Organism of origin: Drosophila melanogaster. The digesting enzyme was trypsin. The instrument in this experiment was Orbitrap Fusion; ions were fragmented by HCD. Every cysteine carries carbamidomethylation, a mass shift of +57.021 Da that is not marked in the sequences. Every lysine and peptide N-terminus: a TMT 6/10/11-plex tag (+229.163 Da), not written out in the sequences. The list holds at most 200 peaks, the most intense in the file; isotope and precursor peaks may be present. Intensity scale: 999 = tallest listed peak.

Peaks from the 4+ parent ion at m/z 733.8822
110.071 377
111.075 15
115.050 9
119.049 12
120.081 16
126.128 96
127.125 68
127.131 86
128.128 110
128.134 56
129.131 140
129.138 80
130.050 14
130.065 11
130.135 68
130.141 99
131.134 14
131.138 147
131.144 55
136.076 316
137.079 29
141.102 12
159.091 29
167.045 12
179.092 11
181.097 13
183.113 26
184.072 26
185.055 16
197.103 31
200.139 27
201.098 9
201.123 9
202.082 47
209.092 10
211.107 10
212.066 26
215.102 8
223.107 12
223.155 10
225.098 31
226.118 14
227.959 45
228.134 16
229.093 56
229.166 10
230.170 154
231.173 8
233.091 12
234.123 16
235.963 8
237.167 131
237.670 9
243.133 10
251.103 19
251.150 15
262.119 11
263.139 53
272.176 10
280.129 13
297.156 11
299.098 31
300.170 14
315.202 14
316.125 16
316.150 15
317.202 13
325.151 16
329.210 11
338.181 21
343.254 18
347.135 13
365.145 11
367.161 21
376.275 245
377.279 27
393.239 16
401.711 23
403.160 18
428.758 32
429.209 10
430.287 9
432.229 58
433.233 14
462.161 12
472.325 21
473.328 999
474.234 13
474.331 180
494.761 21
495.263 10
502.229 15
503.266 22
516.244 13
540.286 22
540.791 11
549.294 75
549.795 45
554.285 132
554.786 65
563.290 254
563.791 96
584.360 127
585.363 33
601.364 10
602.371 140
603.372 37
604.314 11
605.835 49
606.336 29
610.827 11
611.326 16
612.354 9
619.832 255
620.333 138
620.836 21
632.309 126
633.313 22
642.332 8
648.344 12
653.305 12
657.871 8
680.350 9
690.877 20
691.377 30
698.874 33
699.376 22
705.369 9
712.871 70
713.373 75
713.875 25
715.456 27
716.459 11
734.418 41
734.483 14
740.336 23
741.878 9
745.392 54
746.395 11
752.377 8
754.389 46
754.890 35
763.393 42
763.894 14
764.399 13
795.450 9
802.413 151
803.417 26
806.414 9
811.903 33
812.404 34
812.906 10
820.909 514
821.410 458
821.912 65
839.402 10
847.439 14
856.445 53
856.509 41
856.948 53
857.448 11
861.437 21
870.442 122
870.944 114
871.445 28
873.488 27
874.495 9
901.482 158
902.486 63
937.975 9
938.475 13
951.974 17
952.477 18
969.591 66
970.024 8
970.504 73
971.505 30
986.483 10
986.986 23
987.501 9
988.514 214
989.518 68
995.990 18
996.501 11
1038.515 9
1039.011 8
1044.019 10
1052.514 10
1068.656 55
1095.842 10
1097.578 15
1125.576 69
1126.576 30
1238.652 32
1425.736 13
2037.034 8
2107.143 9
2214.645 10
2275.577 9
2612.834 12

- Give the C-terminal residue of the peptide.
  Lysine [K].

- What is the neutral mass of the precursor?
  Multiplying (m/z − 1.00728) by 4 gives a neutral mass of 2931.500 Da.

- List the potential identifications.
  1. SDAELGVSHLWTDVYSNNLEPK - 0.99

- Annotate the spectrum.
  110.071 is imm H, 111.075 is imm H iso1, 126.128 is reporter ion, 127.125 is reporter ion, 127.131 is reporter ion, 128.128 is reporter ion, 128.134 is reporter ion, 129.131 is reporter ion, 129.138 is reporter ion, 130.135 is reporter ion, 130.141 is reporter ion, 131.134 is reporter ion, 131.138 is reporter ion, 131.144 is reporter ion, 136.076 is imm Y, 137.079 is imm Y iso1, 159.091 is imm W, 184.072 is SN-H2O internal, 197.103 is SH-CO internal, 200.139 is NL-CO internal, 201.098 is NN-CO internal, 202.082 is SN internal, 215.102 is DV internal, 223.107 is YS-CO internal, 223.155 is HL-CO internal, 225.098 is SH internal, 228.134 is NL internal, 229.093 is NN internal, 230.170 is whole tag, 231.173 is whole tag iso1, 233.091 is YS-H2O internal, 237.167 is y2 2+, 237.670 is y2 2+ iso1, 243.133 is EL internal, 251.103 is YS internal, 251.150 is HL internal, 263.139 is VY internal, 272.176 is LW-CO internal, 300.170 is LW internal, 316.125 is SNN internal, 316.150 is TDV internal, 317.202 is b1, 338.181 is SHL internal, 347.135 is YSN-H2O internal, 365.145 is YSN internal, 376.275 is y1, 377.279 is y1 iso1, 403.160 is WTD internal, 429.209 is SNNL internal, 432.229 is b2, 433.233 is b2 iso1, 473.328 is y2, 474.331 is y2 iso1, 502.229 is WTDV internal, 503.266 is b3, 516.244 is LWTD internal, 554.285 is b9-H2O 2+, 554.786 is b9-H2O 2+ iso1, 563.290 is b9 2+, 563.791 is b9 2+ iso1, 584.360 is y3-H2O, 585.363 is y3-H2O iso1, 602.371 is y3, 603.372 is y3 iso1, 604.314 is a4, 610.827 is b10-H2O 2+, 611.326 is b10-H2O 2+ iso1, 619.832 is b10 2+, 620.333 is b10 2+ iso1, 620.836 is b10 2+ iso2, 632.309 is b4, 633.313 is b4 iso1, 712.871 is b11 2+, 713.373 is b11 2+ iso1, 713.875 is b11 2+ iso2, 715.456 is y4, 716.459 is y4 iso1, 745.392 is b5, 746.395 is b5 iso1, 754.389 is b12-H2O 2+, 754.890 is b12-H2O 2+ iso1, 763.393 is b12 2+, 763.894 is b12 2+ iso1, 764.399 is b12 2+ iso2, 802.413 is b6, 803.417 is b6 iso1, 811.903 is b13-H2O 2+, 812.404 is b13-H2O 2+ iso1, 812.906 is b13-H2O 2+ iso2, 820.909 is b13 2+, 821.410 is b13 2+ iso1, 821.912 is b13 2+ iso2, 861.437 is b14-H2O 2+, 870.442 is b14 2+, 870.944 is b14 2+ iso1, 871.445 is b14 2+ iso2, 873.488 is a7, 874.495 is a7 iso1, 901.482 is b7, 902.486 is b7 iso1, 951.974 is b15 2+, 952.477 is b15 2+ iso1, 970.504 is b8-H2O, 971.505 is b8-H2O iso1, 986.483 is b16-H2O 2+, 986.986 is b16-H2O 2+ iso1, 988.514 is b8, 989.518 is b8 iso1, 1052.514 is b17 2+, 1097.578 is a9, 1125.576 is b9, 1126.576 is b9 iso1, 1238.652 is b10